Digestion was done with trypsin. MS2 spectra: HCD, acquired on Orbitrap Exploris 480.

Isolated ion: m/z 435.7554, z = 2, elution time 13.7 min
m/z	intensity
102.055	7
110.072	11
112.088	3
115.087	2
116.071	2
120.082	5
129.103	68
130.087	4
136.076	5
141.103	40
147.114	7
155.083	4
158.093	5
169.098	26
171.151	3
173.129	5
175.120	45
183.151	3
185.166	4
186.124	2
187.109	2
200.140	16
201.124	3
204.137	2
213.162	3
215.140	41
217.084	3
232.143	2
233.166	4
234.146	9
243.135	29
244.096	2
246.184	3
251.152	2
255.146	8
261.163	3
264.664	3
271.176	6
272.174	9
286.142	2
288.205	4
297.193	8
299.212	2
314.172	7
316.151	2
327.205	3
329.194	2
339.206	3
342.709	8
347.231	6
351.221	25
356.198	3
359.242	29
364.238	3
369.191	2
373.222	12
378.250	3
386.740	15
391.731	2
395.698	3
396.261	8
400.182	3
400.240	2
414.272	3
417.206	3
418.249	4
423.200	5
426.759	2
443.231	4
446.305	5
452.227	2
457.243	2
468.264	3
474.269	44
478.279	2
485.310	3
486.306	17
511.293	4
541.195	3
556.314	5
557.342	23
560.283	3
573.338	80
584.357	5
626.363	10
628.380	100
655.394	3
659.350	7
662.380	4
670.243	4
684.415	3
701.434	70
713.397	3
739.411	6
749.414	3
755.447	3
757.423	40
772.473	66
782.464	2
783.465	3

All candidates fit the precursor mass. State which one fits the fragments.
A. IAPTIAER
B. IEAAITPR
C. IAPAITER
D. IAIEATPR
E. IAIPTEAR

B, IEAAITPR.

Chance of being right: 90%
Annotation:
175.120: y1 +R
272.174: y2 +P
373.222: y3 +T
486.306: y4 +I
557.342: y5 +A
628.380: y6 +A
757.423: y7 +E
243.135: b2 +IE
314.172: b3 +A
158.093: y1-NH3
255.146: y2-NH3
356.198: y3-NH3
739.411: y7-H2O
215.140: a2
102.055: imm. E
112.088: imm. R-NH3
Probable second peptide in the scan: AKADGLSSEVISK (3+, m/z 435.58): y1 147.114, b2 200.140, y2 234.146, b3 271.176, y3 347.231, b6 556.314, y6 662.380